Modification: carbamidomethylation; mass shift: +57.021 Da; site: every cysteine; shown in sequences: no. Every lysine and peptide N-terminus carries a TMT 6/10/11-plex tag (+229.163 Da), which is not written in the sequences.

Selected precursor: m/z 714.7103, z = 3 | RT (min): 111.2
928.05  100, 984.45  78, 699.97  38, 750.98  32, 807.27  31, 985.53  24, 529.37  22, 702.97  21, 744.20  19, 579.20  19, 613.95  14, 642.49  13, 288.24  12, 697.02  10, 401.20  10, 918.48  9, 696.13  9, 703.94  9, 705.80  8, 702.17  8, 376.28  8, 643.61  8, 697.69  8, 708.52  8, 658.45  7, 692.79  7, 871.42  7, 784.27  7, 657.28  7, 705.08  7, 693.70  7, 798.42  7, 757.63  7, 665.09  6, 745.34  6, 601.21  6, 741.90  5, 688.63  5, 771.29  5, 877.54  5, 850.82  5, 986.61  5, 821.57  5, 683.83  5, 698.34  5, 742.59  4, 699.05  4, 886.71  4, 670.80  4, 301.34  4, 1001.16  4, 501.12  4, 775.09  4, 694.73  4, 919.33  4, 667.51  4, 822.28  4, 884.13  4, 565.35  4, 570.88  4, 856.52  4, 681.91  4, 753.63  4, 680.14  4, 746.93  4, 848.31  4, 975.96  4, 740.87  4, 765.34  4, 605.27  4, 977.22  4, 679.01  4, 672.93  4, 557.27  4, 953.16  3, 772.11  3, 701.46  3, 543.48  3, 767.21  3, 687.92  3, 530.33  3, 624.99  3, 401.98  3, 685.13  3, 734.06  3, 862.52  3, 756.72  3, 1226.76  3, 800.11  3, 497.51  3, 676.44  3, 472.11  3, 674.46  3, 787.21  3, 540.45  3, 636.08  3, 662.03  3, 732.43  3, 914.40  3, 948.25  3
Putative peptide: AGNGQSPCGVEDVLQLLR
Posterior probability: 99%
Mods: only the fixed ones; Formula: C87[13C]4H153N26[15N]O30S; Precursor mass error: -0.5 ppm; Neutral mass: 2141.109 Da; Order taken from the database: G2-Q5, P7-V10, D12-V13, L14-Q15
Fragment annotation:
y2 288.24
y3 401.20
y5 642.49
y7 856.52
y12^2 699.97
b1 301.34
b5 657.28
b10^2 579.20
b13^2 750.98
b16^2 928.05
b17^2 984.45
y4 or b4 529.37
b14^2 or y14^2 807.27

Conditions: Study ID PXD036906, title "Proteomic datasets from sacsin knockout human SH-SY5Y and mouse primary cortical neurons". Source species: Mus musculus. The proteins underwent trypsin digestion. Peptide fragmentation: CID. Expect fragment mass errors of up to 0.5 m/z.